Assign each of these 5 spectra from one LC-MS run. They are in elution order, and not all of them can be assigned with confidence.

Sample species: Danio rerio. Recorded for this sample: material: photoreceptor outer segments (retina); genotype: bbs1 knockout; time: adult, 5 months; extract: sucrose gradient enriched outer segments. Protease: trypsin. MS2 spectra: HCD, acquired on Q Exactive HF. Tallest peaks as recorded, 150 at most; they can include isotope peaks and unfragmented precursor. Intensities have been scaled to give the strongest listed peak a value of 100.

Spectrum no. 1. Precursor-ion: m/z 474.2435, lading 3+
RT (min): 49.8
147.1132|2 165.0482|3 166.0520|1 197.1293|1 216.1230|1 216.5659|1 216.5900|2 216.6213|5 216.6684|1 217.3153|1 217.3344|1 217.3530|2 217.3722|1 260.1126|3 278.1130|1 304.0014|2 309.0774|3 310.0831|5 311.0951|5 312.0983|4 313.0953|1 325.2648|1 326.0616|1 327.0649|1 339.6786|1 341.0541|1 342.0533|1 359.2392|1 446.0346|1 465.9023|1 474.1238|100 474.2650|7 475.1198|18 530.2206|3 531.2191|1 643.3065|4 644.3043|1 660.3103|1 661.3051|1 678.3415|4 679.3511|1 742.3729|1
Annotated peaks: y1 +K (147.1132) | y6 (678.3415) | y6++ (339.6786) | b4 (530.2206) | b5 +I (643.3065) | b6 +V (742.3729) | b4 isotope (531.2191) | b5 isotope (644.3043) | y6 isotope (679.3511)
Best candidate: EREDIVPFTGEK isolated at M+1
Confidence: likely

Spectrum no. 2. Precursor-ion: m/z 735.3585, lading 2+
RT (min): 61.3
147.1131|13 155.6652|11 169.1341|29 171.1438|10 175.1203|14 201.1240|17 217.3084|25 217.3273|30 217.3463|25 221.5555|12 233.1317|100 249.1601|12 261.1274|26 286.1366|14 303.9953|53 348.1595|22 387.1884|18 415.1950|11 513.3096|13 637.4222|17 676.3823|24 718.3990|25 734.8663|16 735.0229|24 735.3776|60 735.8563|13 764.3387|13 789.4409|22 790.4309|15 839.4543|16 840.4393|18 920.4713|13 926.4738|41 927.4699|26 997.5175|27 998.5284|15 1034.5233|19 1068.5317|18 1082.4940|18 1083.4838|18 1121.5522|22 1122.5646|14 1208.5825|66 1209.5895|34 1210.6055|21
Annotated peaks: y1 +K (147.1131) | y6 (718.3990) | y7 +A (789.4409) | y8 +M (920.4713) | y9 +N (1034.5233) | y10 +S (1121.5522) | y11 +S (1208.5825) | b2 +M[Oxidation]I (261.1274) | b3 +S (348.1595) | a2 (233.1317) | y10 isotope (1122.5646) | y11 isotope (1209.5895)
Best candidate: M[Oxidation]ISSNMASLEEIK isolated at M+1
Confidence: confident
Mods: oxidation on M1; Residues whose order the peaks leave open: M1-I2, S8-I12

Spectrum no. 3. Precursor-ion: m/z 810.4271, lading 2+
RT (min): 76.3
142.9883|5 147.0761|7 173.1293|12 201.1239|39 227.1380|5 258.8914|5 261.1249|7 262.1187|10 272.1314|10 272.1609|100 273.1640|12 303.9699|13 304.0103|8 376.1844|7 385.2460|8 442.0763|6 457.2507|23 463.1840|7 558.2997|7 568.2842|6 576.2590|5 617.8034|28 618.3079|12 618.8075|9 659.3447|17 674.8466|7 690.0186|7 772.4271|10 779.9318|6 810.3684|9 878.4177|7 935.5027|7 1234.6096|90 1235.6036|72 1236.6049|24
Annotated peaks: y4 (457.2507) | y5 +T (558.2997) | y6 +T (659.3447) | y7 +L (772.4271) | y8 +Y (935.5027) | y11 +PSD (1234.6096) | y11++ (617.8034) | b2 +SL (201.1239) | b3 +A (272.1609) | b4 +L (385.2460) | y2-NH3 (272.1314) | a2 (173.1293) | internal-PSDY (463.1840) | b3 isotope (273.1640) | y11++ isotope (618.3079) | y11++ 2nd isotope (618.8075) | y11 isotope (1235.6036) | y11 2nd isotope (1236.6049)
Best candidate: SLALPSDYLTTPANR isolated at M+1
Confidence: confident
Mods: none; Residues whose order the peaks leave open: S1-L2, P5-D7, P12-R15

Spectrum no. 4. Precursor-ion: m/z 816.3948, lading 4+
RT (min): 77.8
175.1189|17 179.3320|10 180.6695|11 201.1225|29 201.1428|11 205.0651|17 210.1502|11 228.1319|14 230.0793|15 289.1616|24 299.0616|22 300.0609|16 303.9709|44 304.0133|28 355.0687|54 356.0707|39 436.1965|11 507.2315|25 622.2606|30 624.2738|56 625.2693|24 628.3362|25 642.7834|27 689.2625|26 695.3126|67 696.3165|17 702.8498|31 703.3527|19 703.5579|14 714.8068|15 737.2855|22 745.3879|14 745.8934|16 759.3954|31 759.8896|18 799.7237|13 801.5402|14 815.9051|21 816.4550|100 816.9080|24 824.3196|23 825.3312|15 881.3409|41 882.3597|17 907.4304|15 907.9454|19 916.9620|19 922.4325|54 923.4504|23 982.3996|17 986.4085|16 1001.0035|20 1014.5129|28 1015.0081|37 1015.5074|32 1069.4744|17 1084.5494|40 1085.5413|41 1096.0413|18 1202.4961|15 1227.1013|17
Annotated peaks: y1 +R (175.1189) | y2 +N (289.1616) | y5 +GYD (624.2738) | y6 +A (695.3126) | y9 +GGL (922.4325) | y10 +M[Oxidation] (1069.4744) | b9 (1084.5494) | b18++ (1014.5129) | b19++ +Y (1096.0413) | b16-NH3++ (907.9454) | y6 isotope (696.3165) | b18++ isotope (1015.0081) | b18++ 2nd isotope (1015.5074)
Best candidate: IYNLSQHLDPHLSPESPVYM[Oxidation]GGLAGYDNR isolated at M+3
Confidence: probable
Mods: oxidation on M20; Residues whose order the peaks leave open: I1-D9, P10-V18, G21-L23, G25-D27

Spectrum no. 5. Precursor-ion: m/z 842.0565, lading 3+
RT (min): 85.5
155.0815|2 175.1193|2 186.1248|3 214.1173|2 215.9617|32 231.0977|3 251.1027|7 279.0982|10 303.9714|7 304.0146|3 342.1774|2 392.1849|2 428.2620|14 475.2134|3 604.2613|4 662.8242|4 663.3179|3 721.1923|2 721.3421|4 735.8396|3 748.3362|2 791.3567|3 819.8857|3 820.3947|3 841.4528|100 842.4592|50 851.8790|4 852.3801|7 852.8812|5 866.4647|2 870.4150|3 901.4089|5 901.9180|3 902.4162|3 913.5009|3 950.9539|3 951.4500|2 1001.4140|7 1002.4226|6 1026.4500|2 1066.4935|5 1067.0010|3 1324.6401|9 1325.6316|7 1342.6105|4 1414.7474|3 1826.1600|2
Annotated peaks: y1 +R (175.1193) | y8 (1001.4140) | y11 +PLI (1324.6401) | y11++ (662.8242) | y15++ (851.8790) | y16++ +V (901.4089) | y17++ +V (950.9539) | b2 +DY (279.0982) | b3 +I (392.1849) | b6 +TEV (721.3421) | y15-CH4SO++ (819.8857) | b4-H2O (475.2134) | b5-H2O (604.2613) | a2 (251.1027) | y15-CH4SO++ isotope (820.3947) | y15++ isotope (852.3801) | y15++ 2nd isotope (852.8812) | y16++ isotope (901.9180) | y16++ 2nd isotope (902.4162) | y17++ isotope (951.4500) | y8 isotope (1002.4226)
Best candidate: DYITEVVGSSM[Oxidation]PLIGEHQMEDR isolated at M+2
Confidence: probable
Mods: oxidation on M11; Residues whose order the peaks leave open: D1-Y2, T4-E5, G8-M11, P12-I14, G15-D21